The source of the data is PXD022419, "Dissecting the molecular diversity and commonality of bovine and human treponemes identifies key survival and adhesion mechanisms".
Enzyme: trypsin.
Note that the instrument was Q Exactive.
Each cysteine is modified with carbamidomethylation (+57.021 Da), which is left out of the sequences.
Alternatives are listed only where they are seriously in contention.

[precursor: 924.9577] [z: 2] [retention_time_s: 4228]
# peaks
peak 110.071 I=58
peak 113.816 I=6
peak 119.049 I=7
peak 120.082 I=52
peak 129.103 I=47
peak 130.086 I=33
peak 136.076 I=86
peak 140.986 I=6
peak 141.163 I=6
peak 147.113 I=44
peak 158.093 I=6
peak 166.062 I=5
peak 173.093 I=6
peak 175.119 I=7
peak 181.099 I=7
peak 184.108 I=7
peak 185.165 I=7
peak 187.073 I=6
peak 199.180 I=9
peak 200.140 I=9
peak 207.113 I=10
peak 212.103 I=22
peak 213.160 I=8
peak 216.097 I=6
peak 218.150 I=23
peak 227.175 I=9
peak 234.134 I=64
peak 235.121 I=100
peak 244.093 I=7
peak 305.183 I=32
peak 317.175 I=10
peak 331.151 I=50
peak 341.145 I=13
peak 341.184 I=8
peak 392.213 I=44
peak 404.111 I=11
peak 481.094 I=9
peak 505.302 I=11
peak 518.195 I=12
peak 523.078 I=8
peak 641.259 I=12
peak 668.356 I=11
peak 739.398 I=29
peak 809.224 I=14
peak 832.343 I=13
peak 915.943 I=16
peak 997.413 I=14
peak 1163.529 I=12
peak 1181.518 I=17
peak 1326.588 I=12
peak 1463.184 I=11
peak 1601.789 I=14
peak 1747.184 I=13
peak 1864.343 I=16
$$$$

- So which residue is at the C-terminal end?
  It is lysine (K).

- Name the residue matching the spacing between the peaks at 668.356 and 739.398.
  The step is 71.042; alanine (A) has residue mass 71.037 and matches it.

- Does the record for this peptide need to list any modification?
  No, there is none to report.

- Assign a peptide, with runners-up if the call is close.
  HPNEAWDFIAYISSAK
Confidence: 90%
Competing matches: -

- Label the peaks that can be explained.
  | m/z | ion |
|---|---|
| 110.071 | immonium H |
| 120.082 | immonium F |
| 129.103 | y1-H2O |
| 130.086 | y1-NH3 |
| 136.076 | immonium Y |
| 147.113 | y1 |
| 184.108 | internal-PN-CO |
| 200.140 | y2-H2O |
| 212.103 | internal-PN |
| 216.097 | internal-NE-CO |
| 218.150 | y2 |
| 235.121 | b2 |
| 244.093 | internal-NE |
| 305.183 | y3 |
| 331.151 | b3-H2O |
| 341.145 | internal-PNE |
| 392.213 | y4 |
| 505.302 | y5 |
| 668.356 | y6 |
| 739.398 | y7 |
| 832.343 | b7-H2O |
| 915.943 | precursor-H2O^2+ |
| 997.413 | b8 |
| 1163.529 | b10-H2O |
| 1181.518 | b10 |
| 1326.588 | b11-H2O |

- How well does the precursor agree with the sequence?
  With a calculated m/z of 924.9494, the error comes to +9.0 ppm.

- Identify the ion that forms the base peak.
  mz=235.121; ion=b2; description=the first 2 residues (HP), charge 1+

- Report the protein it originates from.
  Sugar ABC transporter substrate-binding protein (FUT82_05780, A0AAE6M7A2, Treponema phagedenis), residues 321 to 336.